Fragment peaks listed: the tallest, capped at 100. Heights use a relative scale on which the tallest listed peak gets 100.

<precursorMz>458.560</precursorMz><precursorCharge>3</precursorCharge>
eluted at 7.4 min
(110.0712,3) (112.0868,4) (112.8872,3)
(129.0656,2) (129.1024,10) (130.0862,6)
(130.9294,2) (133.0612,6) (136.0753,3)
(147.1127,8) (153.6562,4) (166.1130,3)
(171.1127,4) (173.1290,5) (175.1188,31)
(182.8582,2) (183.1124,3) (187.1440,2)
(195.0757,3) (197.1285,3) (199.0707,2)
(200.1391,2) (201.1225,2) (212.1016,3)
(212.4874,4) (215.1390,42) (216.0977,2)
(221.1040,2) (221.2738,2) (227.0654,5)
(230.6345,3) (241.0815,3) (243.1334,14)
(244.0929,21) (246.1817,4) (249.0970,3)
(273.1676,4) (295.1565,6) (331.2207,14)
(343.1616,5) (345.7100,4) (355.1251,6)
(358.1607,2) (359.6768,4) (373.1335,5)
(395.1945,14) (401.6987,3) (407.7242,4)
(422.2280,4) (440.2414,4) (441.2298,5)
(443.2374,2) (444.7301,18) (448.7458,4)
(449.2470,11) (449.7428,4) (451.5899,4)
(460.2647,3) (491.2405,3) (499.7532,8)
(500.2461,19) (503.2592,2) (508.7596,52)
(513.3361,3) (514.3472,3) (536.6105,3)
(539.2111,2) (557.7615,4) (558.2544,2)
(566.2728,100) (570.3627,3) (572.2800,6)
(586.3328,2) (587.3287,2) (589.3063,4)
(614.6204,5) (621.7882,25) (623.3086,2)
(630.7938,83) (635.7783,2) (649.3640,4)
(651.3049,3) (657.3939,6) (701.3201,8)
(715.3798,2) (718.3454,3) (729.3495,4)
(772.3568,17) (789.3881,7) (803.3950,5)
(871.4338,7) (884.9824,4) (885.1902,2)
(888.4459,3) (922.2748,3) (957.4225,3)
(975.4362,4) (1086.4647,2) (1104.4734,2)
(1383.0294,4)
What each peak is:
175.1188 → y1+ +R
331.2207 → y2+ +R
166.1130 → y2++
460.2647 → y3+ +E
230.6345 → y3++
589.3063 → y4+ +E
295.1565 → y4++
718.3454 → y5+ +E
359.6768 → y5++
789.3881 → y6+ +A
395.1945 → y6++
888.4459 → y7+ +V
444.7301 → y7++
508.7596 → y8++ +Q
566.2728 → y9++ +D
630.7938 → y10++ +E
243.1334 → b2+ +LE
358.1607 → b3+ +D
443.2374 → y3-NH3+
572.2800 → y4-NH3+
701.3201 → y5-NH3+
772.3568 → y6-NH3+
871.4338 → y7-NH3+
499.7532 → y8-H2O++
500.2461 → y8-NH3++
557.7615 → y9-NH3++
621.7882 → y10-H2O++
215.1390 → a2+
171.1127 → VA internal
216.0977 → DQ-CO internal
244.0929 → DQ internal
343.1616 → DQV internal
355.1251 → EDQ-H2O internal
373.1335 → EDQ internal
112.0868 → immonium R-NH3
Peptide: LEDQVAEEERR
How sure: 0.99
Runners-up: none close
Modifications: none
Elemental formula: C55H92N18O23
Monoisotopic mass: 1372.6583 Da
Explained intensity: 70%
Source protein: Heat shock protein 104 (HSP104, P31539)
Order taken from the database: none

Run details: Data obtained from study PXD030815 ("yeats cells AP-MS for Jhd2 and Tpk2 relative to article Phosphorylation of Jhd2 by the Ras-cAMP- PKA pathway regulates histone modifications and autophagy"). The sample material stems from Saccharomyces cerevisiae. Experimental condition: material: affinity-purified protein complexes from cell lysate; medium: YPD rich medium; time: grown to OD600 1.0; extract: anti-FLAG or IgG bead affinity purification, on-bead trypsin digest. Digested with trypsin. Fragment spectra were generated by HCD and measured on Q Exactive HF.